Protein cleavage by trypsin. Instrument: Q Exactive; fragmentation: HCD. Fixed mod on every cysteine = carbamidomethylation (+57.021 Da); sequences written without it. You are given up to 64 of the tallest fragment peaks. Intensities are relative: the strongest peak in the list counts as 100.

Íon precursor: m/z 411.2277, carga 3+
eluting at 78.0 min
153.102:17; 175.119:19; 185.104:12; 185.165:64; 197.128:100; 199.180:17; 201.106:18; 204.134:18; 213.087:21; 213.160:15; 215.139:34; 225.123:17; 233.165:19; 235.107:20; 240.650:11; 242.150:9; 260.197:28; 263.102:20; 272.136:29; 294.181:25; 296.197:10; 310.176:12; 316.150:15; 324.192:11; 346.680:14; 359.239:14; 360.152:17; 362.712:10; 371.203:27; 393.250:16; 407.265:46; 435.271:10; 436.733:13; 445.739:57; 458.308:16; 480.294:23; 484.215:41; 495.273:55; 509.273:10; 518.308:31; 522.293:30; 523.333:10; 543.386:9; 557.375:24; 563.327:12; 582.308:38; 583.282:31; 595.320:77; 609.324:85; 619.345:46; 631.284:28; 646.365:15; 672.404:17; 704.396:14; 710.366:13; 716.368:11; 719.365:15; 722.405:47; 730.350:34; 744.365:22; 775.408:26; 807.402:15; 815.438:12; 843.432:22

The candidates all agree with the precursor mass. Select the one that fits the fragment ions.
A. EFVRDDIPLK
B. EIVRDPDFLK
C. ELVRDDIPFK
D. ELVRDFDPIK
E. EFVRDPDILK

EIVRDPDFLK, listed as B.

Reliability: almost certain, 99%
Interpreted peaks: 204.134 -> y3++ | 215.139 -> a2 | 225.123 -> b2-H2O | 240.650 -> b4-H2O++ | 260.197 -> y2 | 310.176 -> y5++ | 324.192 -> b3-H2O | 371.203 -> int. VRD | 407.265 -> y3 | 436.733 -> y7-H2O++ | 445.739 -> y7++ | 480.294 -> b4-H2O | 484.215 -> int. RDPD | 495.273 -> y8++ | 522.293 -> y4 | 595.320 -> b5-H2O | 619.345 -> y5 | 807.402 -> b7-H2O